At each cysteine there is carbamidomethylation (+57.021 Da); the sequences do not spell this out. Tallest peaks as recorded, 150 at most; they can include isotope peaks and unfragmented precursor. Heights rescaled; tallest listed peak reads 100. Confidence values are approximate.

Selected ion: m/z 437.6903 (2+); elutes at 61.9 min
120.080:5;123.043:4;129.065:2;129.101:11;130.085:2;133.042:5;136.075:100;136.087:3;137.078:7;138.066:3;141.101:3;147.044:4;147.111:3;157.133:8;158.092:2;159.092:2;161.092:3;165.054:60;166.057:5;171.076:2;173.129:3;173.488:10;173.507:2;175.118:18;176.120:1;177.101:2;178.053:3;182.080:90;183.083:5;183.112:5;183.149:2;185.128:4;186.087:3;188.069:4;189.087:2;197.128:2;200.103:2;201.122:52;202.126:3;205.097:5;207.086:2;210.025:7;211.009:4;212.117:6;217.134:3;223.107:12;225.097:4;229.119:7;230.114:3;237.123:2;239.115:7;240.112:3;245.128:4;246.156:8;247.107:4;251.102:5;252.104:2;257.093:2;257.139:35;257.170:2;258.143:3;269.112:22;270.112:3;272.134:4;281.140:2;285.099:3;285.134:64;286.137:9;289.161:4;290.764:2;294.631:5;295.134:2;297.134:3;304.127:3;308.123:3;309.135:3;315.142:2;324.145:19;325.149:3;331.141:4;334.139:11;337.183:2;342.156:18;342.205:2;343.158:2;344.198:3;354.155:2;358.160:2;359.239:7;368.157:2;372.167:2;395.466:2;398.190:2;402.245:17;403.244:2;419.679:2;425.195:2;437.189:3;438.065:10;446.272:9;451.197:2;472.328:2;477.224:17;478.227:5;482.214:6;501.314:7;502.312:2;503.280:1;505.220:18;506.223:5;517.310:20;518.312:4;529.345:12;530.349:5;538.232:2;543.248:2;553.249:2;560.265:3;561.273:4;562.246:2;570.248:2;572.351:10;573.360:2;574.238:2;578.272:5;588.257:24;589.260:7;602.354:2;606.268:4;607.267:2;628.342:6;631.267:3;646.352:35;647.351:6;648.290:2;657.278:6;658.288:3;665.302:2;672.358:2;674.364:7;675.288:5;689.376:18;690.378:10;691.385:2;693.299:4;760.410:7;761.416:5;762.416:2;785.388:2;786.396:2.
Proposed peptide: HFGYTSY
Posterior probability: 0.95
Formula: C42H51N9O12 | Error: +0.4 ppm | Explained intensity: 45% | Bonds covered: 5 of 6 | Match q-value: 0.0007 | Protein match: Cathepsin B (Ctsb, P10605) | Precursor neutral mass: 873.366 Da | Peptide ends: one end was not made by the enzyme
Labelled peaks:
- imm. F, 120.080
- imm. Y, 136.075
- imm. Y M+1, 137.078
- internal-TS-CO, 161.092
- internal-TS-H2O, 171.076
- internal-FG-CO, 177.101
- y1, 182.080
- y1 M+1, 183.083
- internal-TS, 189.087
- internal-FG, 205.097
- y2-H2O, 251.102
- y2-H2O M+1, 252.104
- a2, 257.139
- a2 M+1, 258.143
- y2, 269.112
- b2, 285.134
- b2 M+1, 286.137
- b5-H2O 2+, 294.631
- b5-H2O 2+ M+1, 295.134
- b3-H2O, 324.145
- b3-H2O M+1, 325.149
- b3, 342.156
- b3 M+1, 343.158
- internal-FGY, 368.157
- a4, 477.224
- a4 M+1, 478.227
- b4, 505.220
- b4 M+1, 506.223
- a5, 578.272
- b5-H2O, 588.257
- b5-H2O M+1, 589.260
- b5, 606.268
- b5 M+1, 607.267
- a6, 665.302
- b6-H2O, 675.288
- b6, 693.299

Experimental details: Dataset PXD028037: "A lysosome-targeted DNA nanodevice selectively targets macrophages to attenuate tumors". The origin of the sample is Mus musculus. The study asks why tumor-associated macrophages cross-present antigens poorly, linking this to hyperactive lysosomal cysteine protease activity, and tests a lysosome-targeted DNA nanodevice (E64-DNA) that inhibits these proteases in mouse tumor models. Proteomics compared whole-cell lysates of M1 and M2 bone marrow-derived macrophages and sorted M1-like and M2-like tumor-associated macrophages. The proteins had been digested by trypsin. MS instrument: Orbitrap Fusion Lumos | fragmentation: HCD.